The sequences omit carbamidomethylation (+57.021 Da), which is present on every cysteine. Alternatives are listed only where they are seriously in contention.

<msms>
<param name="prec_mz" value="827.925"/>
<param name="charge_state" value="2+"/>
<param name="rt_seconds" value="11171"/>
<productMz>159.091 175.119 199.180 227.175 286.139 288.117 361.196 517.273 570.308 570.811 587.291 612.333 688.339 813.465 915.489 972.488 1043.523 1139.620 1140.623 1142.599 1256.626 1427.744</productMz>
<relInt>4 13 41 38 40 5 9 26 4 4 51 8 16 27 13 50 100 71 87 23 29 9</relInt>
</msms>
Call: GLDINVAGNLTPEWR
Assignment confidence: moderate
Competing matches: GLDINVAGNITPEWR, very weak
Mass alone cannot separate the I and L versions.
Measured neutral mass: 1653.835 Da
Fragment assignments under the best match:
m/z 1043.523: y9
m/z 587.291: y4
m/z 972.488: y8
m/z 286.139: b3
m/z 1256.626: y11
m/z 1142.599: y10
m/z 688.339: y5
m/z 175.119: y1
m/z 361.196: y2
m/z 612.333: b6
m/z 159.091: immonium W

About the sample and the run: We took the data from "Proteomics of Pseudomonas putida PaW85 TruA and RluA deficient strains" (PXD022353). The biological material was derived from Pseudomonas putida KT2440. Sample details: strain: PaW85 (KT2440 isogenic); material: whole cells; genotype: rluA deletion; medium: M9 glucose + casamino acids; time: mid-log phase. The protein sample was treated with trypsin for digestion. MS/MS acquired on LTQ Orbitrap XL.